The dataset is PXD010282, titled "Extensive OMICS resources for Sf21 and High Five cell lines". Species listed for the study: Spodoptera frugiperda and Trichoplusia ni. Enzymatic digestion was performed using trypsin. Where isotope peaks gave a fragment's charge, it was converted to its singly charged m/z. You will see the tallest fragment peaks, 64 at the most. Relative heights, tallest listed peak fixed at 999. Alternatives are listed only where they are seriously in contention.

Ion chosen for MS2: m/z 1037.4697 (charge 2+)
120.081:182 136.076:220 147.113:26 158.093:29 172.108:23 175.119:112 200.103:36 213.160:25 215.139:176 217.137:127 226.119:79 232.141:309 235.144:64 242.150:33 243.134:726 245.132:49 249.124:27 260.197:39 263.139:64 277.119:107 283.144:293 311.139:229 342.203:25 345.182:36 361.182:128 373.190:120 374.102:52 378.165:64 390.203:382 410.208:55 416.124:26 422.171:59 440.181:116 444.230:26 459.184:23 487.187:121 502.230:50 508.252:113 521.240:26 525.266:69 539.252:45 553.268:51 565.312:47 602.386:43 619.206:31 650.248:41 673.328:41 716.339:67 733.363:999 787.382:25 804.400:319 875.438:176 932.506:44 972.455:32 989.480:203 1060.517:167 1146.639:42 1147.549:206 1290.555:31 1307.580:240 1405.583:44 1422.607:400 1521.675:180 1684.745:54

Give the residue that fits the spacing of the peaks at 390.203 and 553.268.
The spacing of 163.065 matches tyrosine (Y), whose residue mass is 163.063.

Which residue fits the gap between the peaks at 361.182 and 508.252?
The gap equals 147.070 and corresponds to phenylalanine (F), which has a residue mass of 147.068.

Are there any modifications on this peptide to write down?
Yes. To be listed: carbamidomethylation on C7.

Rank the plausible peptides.
  IEFYVDC(+57.02)SANAAPQFEGR (0.99)

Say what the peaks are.
F immonium 120.081, Y immonium 136.076, y1-NH3 158.093, y1 175.119, a2 215.139, PQ internal 226.119, y2 232.141, YV-CO internal 235.144, b2 243.134, EF-CO internal 249.124, YV internal 263.139, EF internal 277.119, FY-CO internal 283.144, FY internal 311.139, y3 361.182, PQF internal 373.190, YVD internal 378.165, b3 390.203, FYV internal 410.208, EFY-H2O internal 422.171, EFY internal 440.181, PQFE internal 502.230, y4 508.252, EFYV internal 539.252, b4 553.268, y6-NH3 716.339, y6 733.363, y7 804.400, y8 875.438, y9-NH3 972.455, y9 989.480, y10 1060.517, y11 1147.549, y12-NH3 1290.555, y12 1307.580, y13-NH3 1405.583, y13 1422.607, y14 1521.675, y15 1684.745

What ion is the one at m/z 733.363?
That peak, m/z 733.363, is y6: the last 6 residues (PQFEGR), charge 1+.